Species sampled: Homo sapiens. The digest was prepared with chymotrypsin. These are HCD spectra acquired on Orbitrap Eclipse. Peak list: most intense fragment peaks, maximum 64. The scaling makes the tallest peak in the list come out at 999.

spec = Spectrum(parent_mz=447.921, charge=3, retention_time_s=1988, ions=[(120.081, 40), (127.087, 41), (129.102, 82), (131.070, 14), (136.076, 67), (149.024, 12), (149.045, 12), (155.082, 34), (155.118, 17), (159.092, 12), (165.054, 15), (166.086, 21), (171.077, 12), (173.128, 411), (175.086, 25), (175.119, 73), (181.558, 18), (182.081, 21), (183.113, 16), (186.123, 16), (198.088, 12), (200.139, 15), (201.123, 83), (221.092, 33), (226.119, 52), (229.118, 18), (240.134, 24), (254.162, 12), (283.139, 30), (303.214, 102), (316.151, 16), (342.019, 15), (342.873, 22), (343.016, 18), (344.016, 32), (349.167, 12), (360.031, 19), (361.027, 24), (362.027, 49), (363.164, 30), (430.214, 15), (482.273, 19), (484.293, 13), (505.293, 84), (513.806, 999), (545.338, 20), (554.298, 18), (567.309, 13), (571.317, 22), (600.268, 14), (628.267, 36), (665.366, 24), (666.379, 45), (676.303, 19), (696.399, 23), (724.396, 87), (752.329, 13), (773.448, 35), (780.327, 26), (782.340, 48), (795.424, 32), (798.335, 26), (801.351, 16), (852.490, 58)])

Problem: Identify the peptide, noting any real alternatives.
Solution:
1. SLDPRVELEKR, 0.99

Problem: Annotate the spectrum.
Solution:
m/z 513.806: y8++
m/z 173.128: a2+
m/z 303.214: y2+
m/z 724.396: internal-PRVELE
m/z 505.293: y8-NH3++
m/z 201.123: b2+
m/z 175.119: y1+
m/z 773.448: y6+
m/z 342.873: y8+++
m/z 571.317: y9++
m/z 545.338: y4+
m/z 482.273: internal-LDPR
m/z 229.118: internal-LD
m/z 183.113: b2-H2O+
m/z 316.151: b3+
m/z 254.162: internal-PR